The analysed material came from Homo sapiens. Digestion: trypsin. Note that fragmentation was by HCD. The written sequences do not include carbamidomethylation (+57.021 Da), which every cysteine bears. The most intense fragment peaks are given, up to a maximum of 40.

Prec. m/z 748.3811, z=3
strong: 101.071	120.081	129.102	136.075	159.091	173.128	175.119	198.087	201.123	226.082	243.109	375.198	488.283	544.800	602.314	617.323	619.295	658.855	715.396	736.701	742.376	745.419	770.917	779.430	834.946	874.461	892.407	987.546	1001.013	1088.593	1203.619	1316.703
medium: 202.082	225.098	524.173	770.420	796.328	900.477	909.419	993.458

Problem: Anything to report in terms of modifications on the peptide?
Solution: The answer is no.

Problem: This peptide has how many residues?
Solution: The peptide has 19 residues.

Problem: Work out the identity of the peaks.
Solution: 101.071 [a(1)], 175.119 [y(1)], 202.082 [internal-NS], 225.098 [b(2)-H2O], 226.082 [b(2)-NH3], 243.109 [b(2)], 375.198 [y(3)], 488.283 [y(4)], 544.800 [y(9)²⁺], 602.314 [y(10)²⁺], 617.323 [y(5)], 658.855 [y(11)²⁺], 715.396 [y(12)²⁺], 742.376 [precursor-H2O³⁺], 745.419 [y(6)], 770.420 [y(13)-H2O²⁺], 770.917 [y(13)-NH3²⁺], 779.430 [y(13)²⁺], 796.328 [b(7)-H2O], 834.946 [y(14)-NH3²⁺], 874.461 [y(7)], 900.477 [y(15)²⁺], 909.419 [b(8)-H2O], 987.546 [y(8)], 1001.013 [y(17)²⁺], 1088.593 [y(9)], 1203.619 [y(10)], 1316.703 [y(11)]

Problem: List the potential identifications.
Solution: QNSNNQQIIDTLEKELAER
Estimated confidence: very high
Alternatives: none

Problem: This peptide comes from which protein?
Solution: Dynein regulatory complex protein 10 (IQCD, Q96DY2), residues 218 to 236.

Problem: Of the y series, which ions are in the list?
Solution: y1, y3, y4, y5, y6, y7, y8, y9, y10, y11, y12, y13, y15 and y17.